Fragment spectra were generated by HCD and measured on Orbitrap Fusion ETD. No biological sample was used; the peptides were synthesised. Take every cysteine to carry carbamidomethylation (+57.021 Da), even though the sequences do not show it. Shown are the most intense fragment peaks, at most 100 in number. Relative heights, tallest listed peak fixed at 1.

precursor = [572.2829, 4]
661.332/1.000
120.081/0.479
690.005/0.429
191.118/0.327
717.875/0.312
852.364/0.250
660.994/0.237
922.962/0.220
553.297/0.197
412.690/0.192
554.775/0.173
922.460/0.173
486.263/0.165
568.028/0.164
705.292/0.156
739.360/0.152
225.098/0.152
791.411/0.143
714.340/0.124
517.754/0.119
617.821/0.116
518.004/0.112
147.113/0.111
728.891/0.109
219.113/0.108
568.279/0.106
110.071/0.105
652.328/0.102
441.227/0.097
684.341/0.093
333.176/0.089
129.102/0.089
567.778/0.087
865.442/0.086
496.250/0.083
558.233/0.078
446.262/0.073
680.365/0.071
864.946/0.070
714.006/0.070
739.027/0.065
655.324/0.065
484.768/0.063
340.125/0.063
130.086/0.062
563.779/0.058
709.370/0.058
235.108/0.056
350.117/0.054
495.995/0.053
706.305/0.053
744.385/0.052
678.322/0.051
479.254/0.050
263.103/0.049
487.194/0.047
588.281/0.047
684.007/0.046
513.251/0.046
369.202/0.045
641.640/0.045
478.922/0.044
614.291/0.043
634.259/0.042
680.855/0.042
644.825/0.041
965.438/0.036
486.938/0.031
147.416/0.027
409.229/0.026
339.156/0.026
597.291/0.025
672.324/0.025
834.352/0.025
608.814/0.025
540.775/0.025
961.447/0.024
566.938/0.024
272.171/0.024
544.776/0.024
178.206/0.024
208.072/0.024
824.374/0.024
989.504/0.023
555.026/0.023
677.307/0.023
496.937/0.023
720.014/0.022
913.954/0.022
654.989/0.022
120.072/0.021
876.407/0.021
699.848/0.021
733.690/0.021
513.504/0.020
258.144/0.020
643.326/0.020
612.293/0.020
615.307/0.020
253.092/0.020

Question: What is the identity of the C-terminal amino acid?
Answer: That is lysine (K).

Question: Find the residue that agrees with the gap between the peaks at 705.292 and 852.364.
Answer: The spacing comes out at 147.072. That corresponds to phenylalanine (F), residue mass 147.068.

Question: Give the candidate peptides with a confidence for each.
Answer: AFSHDFFLSEHQRTHIGEK
Confidence in the match: 0.99
Alternatives: none

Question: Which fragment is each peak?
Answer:
ion	m/z
Imm-H	110.071
Imm-F	120.081
y1-H2O	129.102
y1-NH3	130.086
y1	147.113
a2	191.118
b2	219.113
SH internal	225.098
FS internal	235.108
HD internal	253.092
y2-H2O	258.144
DF internal	263.103
y3	333.176
SHD internal	340.125
y9+++	369.202
y11+++	441.227
y4	446.262
y12+++	478.922
y12+++ isotope	479.254
y8++	484.768
FSHD internal	487.194
y16++++	495.995
y16++++ isotope	496.250
y17++++	517.754
y17++++ isotope	518.004
y9-NH3++	544.776
y9++	553.297
b5	558.233
precursor-H2O++++	567.778
precursor-NH3++++	568.028
precursor-NH3++++ isotope	568.279
y10-H2O++	608.814
b15+++	614.291
y15+++	615.307
y10++	617.821
y11-H2O++	652.328
y16+++	660.994
y11++	661.332
a6	677.307
y17+++	690.005
b6	705.292
b6 isotope	706.305
y12-NH3++	709.370
b18+++	714.006
b18+++ isotope	714.340
y12++	717.875
y18+++	739.027
y18+++ isotope	739.360
y13++	791.411
a7	824.374
b7-H2O	834.352
b7	852.364
y14++	864.946
y14++ isotope	865.442
y15-NH3++	913.954
y15++	922.460
y15++ isotope	922.962
b8	965.438